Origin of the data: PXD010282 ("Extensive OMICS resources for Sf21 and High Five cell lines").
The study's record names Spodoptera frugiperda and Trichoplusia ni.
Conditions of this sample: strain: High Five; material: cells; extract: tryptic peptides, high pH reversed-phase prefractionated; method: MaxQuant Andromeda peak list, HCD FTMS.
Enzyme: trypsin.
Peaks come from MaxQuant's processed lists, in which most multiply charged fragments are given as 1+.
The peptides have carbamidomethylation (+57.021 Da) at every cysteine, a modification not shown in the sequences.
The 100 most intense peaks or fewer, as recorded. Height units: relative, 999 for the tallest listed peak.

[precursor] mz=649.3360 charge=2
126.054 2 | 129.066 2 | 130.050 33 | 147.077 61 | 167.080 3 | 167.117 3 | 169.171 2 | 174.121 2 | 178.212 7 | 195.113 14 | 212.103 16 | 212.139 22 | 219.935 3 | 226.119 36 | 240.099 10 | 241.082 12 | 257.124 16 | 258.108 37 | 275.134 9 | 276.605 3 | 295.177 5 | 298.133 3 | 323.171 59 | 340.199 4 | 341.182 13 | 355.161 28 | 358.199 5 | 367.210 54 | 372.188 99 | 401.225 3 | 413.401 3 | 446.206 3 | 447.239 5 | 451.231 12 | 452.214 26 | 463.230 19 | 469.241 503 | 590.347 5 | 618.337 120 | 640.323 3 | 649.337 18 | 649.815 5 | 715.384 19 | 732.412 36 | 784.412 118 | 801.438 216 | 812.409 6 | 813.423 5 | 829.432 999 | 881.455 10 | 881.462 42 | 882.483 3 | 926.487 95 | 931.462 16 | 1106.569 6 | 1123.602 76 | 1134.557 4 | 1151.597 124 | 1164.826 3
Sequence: [-17.0265]-QVRPPGPNPPQQ (confidence 99%)
Modified residues: cyclisation to pyroglutamate on the N-terminus | Bonds covered: 7 of 11 | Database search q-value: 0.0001 | Species: Trichoplusia ni | Observed mass: 1296.657 Da | Order taken from the database: Q1-R3, P4-G6
Peak annotations: 129.066 [y1-H2O] | 130.050 [y1-NH3] | 147.077 [y1] | 167.117 [internal PP-CO] | 195.113 [internal PP] | 212.103 [internal PN] | 226.119 [internal PQ] | 257.124 [y2-H2O] | 258.108 [y2-NH3] | 275.134 [y2] | 323.171 [internal PPQ] | 355.161 [y3-NH3] | 358.199 [b7++] | 367.210 [b3] | 372.188 [y3] | 447.239 [b4-NH3] | 451.231 [y4-H2O] | 452.214 [y4-NH3] | 463.230 [internal PPGPN] | 469.241 [y4] | 618.337 [b6] | 649.337 [prec++] | 715.384 [b7] | 801.438 [a8] | 812.409 [b8-NH3] | 829.432 [b8] | 926.487 [b9] | 931.462 [y9] | 1123.602 [a11] | 1151.597 [b11]